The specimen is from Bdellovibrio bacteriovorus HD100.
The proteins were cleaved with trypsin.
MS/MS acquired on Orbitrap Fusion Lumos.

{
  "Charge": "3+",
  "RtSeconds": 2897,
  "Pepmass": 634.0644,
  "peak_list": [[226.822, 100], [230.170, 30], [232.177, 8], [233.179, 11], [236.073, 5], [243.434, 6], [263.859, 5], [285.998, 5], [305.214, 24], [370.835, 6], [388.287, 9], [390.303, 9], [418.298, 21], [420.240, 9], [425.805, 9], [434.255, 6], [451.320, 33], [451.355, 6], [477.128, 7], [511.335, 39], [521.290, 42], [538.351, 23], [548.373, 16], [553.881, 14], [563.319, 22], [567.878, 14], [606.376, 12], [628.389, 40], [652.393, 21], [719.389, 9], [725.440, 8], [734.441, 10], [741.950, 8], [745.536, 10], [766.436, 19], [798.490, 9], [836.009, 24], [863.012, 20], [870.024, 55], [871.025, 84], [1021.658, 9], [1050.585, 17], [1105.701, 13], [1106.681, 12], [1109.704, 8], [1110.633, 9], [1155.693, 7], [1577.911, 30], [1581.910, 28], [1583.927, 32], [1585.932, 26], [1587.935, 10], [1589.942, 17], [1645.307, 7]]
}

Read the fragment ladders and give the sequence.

From precursor m/z 634.0644 and charge 3+, the neutral mass comes to 1899.171 Da.

y ions, from the C-terminus, starting at water plus a proton (19.018):
y1 451.320: +432.302 = K(+304.21)
y2 538.351: +87.031 = S
y3 652.393: +114.042 = N
y4 766.436: +114.043 = N
y(n) 1050.585: +284.149 = a mass that would fit Q + R
From the last y ion to the intact peptide (MH+): 849.59 = a mass that would fit K(+304.21) + L/I, after taking off the terminal +304.21

Start at 1.007 (a proton) and follow the b series from the N-terminus:
b1 418.298: +417.291 = L/I with the terminal +304.21
b(n) 1021.658: +603.360 = an unresolved gap

Joining the ladders at b 418.298 and y 1050.585: 432.30 = K(+304.21)
Joining the ladders at b 1021.658 and y 1050.585: 171.06 = a mass that would fit G + N
Joining the ladders at b 1021.658 and y 766.436: 113.09 = L/I

That gives (tmtpro)-LK(tmtpro)[171.06 Da]LNNSK(tmtpro); these steps do not settle the rest. Any L could be I.

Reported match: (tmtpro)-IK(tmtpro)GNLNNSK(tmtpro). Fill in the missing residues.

171.06: GN, 171.064 by calculation
Total: 1899.172 Da calculated, 1899.171 Da from the precursor.

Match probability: 99%
Peak labels: whole tag = 305.214, a1 = 390.303, b1 = 418.298, b2 2+ = 425.805, y1 = 451.320, b4 2+ = 511.335, y2 = 538.351, b5 2+ = 567.878, parent-NH3 3+ = 628.389, y3 = 652.393, b8 2+ = 725.440, y8 2+ = 741.950, y4 = 766.436, b4 = 1021.658, y7 = 1050.585